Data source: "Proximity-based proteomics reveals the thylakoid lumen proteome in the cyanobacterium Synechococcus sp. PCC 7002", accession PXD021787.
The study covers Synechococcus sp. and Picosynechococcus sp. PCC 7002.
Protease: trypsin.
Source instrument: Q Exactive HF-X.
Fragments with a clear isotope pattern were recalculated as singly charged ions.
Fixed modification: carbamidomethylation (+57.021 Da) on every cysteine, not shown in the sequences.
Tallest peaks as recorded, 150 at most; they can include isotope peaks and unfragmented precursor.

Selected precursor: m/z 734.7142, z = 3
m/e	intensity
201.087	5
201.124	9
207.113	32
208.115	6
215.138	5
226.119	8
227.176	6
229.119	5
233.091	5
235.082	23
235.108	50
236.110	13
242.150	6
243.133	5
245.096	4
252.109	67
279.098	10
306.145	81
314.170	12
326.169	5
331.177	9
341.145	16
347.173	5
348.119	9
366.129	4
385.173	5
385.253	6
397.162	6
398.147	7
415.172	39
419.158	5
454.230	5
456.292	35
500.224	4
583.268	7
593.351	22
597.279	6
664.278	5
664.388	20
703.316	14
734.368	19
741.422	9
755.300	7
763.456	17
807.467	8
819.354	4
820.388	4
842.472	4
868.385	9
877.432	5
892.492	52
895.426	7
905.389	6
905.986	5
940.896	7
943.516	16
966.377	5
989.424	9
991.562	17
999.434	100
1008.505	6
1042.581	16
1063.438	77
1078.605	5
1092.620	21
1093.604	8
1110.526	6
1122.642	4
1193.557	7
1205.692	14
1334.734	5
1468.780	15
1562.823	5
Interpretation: NHYPQDIELTVEVAHPALR - almost certain, 99%
Molecular formula: C98H152N28O30; Calculated mass: 2201.1229 Da; Intensity explained: 38%; Backbone bonds with an ion: 13 of 18; From protein: Polyketide synthase (SYNPCC7002_A1173, A0ACD6B8F3); Precursor neutral mass: 2201.121 Da; Residues whose order the peaks leave open: N1-H2, P4-Q5, P16-R19
Fragment matches: b2-NH3 = 235.082 | b2 = 252.109 | internal PQD = 341.145 | b3-H2O = 397.162 | b3-NH3 = 398.147 | b3 = 415.172 | internal PQDI = 454.230 | y4 = 456.292 | internal PQDIE = 583.268 | y5 = 593.351 | b10-H2O^2+ = 597.279 | y6 = 664.388 | b6 = 755.300 | y7 = 763.456 | b7 = 868.385 | y8 = 892.492 | y9 = 991.562 | y10 = 1092.620 | b9 = 1110.526 | b10-H2O = 1193.557 | y11 = 1205.692 | y12 = 1334.734 | y14 = 1562.823